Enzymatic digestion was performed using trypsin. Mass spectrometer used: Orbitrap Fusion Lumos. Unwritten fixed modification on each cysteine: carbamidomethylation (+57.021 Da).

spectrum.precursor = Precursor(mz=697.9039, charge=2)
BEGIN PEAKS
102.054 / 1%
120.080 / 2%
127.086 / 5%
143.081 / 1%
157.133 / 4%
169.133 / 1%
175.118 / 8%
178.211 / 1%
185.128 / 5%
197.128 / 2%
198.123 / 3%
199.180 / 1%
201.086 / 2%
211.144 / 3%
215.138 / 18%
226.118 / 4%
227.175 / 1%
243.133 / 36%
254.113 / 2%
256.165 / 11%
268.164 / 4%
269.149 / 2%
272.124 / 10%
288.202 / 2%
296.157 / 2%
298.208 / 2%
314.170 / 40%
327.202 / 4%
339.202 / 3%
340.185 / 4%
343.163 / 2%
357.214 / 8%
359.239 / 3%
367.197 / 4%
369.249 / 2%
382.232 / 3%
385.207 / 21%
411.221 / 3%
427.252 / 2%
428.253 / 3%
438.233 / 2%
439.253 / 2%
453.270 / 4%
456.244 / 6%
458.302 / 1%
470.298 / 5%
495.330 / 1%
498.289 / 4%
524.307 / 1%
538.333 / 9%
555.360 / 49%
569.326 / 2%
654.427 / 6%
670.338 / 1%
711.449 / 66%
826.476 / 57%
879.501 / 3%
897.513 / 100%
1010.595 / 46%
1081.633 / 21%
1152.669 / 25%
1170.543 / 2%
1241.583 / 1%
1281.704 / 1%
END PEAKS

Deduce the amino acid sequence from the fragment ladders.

The precursor's neutral mass is 1393.793 Da, given m/z 697.9039 and charge 2+.

y ladder from the C-terminus, baseline water + proton = 19.018:
y1 175.118: +156.100 = R
y2 288.202: +113.084 = L/I
y3 359.239: +71.037 = A
y4 458.302: +99.063 = V
y5 555.360: +97.058 = P
y6 654.427: +99.067 = V
y7 711.449: +57.022 = G
y8 826.476: +115.027 = D
y9 897.513: +71.037 = A
y10 1010.595: +113.082 = L/I
y11 1081.633: +71.038 = A
y12 1152.669: +71.036 = A
y13 1281.704: +129.035 = E
Intact peptide (MH+) less the final y ion: 113.10 = L/I

b series read N-terminus first; origin at a proton (1.007):
b2 243.133: +242.126 = a gap, perhaps E + L/I, or K + N
b3 314.170: +71.037 = A
b4 385.207: +71.037 = A
b5 498.289: +113.082 = L/I
b6 569.326: +71.037 = A

Matched to LEAALADGVPVALR, 1393.793 Da calc. Caveat: nothing in these steps tells L from I.

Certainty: very high, 99%
Ions assigned:
ion	m/z
imm. E	102.054
int(AA)	143.081
int(AL-CO)	157.133
int(VP-CO)	169.133
y1	175.118
int(AL)	185.128
int(VP)	197.128
int(EA)	201.086
a2	215.138
b2	243.133
int(EAA-H2O)	254.113
int(AAL)	256.165
int(PVA)	268.164
int(EAA)	272.124
y2	288.202
b3-H2O	296.157
b3	314.170
int(AALA)	327.202
int(ADGV)	343.163
a4	357.214
y3	359.239
b4-H2O	367.197
b4	385.207
y4	458.302
a5	470.298
b5	498.289
y5-NH3	538.333
y5	555.360
b6	569.326
y6	654.427
y7	711.449
y8	826.476
y9-H2O	879.501
y9	897.513
y10	1010.595
y11	1081.633
y12	1152.669
y13	1281.704